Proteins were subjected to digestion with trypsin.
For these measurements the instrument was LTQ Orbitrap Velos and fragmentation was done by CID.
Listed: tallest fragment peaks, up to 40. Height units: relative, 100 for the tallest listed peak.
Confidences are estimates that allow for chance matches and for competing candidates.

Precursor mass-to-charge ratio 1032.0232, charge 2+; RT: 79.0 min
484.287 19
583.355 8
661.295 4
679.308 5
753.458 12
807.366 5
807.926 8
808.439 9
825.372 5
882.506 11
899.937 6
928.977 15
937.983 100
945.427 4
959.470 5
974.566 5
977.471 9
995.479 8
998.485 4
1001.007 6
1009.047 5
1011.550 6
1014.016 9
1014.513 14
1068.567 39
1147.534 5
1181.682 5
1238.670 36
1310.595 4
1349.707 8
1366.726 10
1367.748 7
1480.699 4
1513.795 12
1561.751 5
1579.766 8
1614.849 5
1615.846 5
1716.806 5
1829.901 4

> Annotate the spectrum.
484.287: y4+, 583.355: y5+, 679.308: b6-H2O+, 753.458: y7+, 807.366: b7-H2O+, 807.926: y15++, 825.372: b7+, 882.506: y8+, 928.977: y17-H2O++, 937.983: y17++, 977.471: b9-H2O+, 995.479: b9+, 1011.550: y9+, 1068.567: y10+, 1238.670: y12+, 1310.595: b12+, 1349.707: y13-NH3+, 1366.726: y13+, 1480.699: b14+, 1513.795: y14+, 1561.751: b15-H2O+, 1579.766: b15+, 1614.849: y15+, 1615.846: y15+ isotope, 1716.806: b16+, 1829.901: b17+

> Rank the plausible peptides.
TSPYTFQGLGEEGLVHLSK 99%